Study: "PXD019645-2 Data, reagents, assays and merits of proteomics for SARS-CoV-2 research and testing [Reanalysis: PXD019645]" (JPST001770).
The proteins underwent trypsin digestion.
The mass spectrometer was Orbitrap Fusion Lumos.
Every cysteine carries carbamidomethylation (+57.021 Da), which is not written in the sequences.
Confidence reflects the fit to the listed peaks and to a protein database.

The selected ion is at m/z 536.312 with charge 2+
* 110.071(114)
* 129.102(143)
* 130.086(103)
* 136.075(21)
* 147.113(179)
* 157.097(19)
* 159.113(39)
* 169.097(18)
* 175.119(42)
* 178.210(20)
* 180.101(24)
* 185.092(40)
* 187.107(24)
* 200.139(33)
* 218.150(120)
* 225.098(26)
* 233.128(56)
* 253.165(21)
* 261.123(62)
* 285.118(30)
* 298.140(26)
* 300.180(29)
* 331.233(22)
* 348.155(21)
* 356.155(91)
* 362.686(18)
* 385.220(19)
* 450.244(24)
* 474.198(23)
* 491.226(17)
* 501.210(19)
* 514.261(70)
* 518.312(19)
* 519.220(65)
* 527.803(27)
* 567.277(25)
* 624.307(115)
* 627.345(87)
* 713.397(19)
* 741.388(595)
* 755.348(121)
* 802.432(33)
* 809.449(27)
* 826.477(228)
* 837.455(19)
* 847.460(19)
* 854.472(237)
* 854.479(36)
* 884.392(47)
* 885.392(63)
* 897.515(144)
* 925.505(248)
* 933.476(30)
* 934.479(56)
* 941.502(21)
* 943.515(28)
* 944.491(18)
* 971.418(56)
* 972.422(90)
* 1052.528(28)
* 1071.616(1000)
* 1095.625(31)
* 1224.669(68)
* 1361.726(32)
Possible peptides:
1) LRDEINLAK - 99%
Mods: none; Chemical formula: C46H82N14O15; Calculated mass: 1070.6084 Da; Intensity explained: 65%; Neutral mass: 1070.609 Da; Stretches of unproven order: L1-R2
Ion assignments: 147.113 (y1) | 218.150 (y2) | 331.233 (y3) | 802.432 (y7) | 385.220 (b3) | 514.261 (b4) | 627.345 (b5) | 741.388 (b6) | 854.472 (b7) | 925.505 (b8) | 129.102 (y1-H2O) | 130.086 (y1-NH3) | 200.139 (y2-H2O) | 941.502 (y8-NH3) | 253.165 (b2-NH3) | 362.686 (b6-NH3^2) | 713.397 (a6) | 826.477 (a7) | 897.515 (a8) | 527.803 (parent-NH3^2) | 1071.616 (parent)